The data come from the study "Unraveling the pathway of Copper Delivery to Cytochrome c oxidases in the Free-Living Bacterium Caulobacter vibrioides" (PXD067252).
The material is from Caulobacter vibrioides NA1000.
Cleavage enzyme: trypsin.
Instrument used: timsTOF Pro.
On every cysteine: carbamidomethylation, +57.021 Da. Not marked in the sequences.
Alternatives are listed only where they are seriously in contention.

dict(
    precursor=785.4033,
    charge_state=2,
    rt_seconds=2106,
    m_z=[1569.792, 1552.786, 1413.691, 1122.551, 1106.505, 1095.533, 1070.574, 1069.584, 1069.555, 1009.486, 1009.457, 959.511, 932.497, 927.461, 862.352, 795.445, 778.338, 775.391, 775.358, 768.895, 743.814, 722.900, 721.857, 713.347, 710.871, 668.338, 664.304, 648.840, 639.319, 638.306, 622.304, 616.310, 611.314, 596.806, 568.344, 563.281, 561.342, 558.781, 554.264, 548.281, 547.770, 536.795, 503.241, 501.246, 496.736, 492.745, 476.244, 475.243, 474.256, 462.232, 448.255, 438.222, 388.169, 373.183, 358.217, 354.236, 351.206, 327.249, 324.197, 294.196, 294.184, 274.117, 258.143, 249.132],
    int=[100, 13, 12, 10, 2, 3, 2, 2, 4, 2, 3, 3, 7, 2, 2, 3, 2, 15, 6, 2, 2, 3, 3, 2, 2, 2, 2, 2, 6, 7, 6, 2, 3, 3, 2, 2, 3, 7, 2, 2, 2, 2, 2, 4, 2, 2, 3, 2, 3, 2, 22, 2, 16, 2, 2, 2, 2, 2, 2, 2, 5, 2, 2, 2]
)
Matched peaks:
ion	m/z
y2+	294.184
y3+	351.206
y4+	448.255
y5+	561.342
y7+	795.445
y8+	932.497
y9+	1069.555
y11++	648.840
b2+	274.117
b3+	388.169
b4+	501.246
b5+	638.306
b6+	775.358
b8+	1009.457
b9+	1122.551
precursor+	1569.792
int. IHHS	475.243
Possible sequences:
1. CINIHHSFLPGFK | near certain, 99%
PTMs: only the fixed ones | Molecular formula: C73H108N20O17S | Error: -0.1 ppm | Bond coverage: 9 of 12 | Source protein: Formyltetrahydrofolate deformylase (purU, A0A0H3CE68) | Residues: 183-195 | Observed mass: 1568.792 Da | Residues whose order the peaks leave open: C1-I2, S7-F8, F12-K13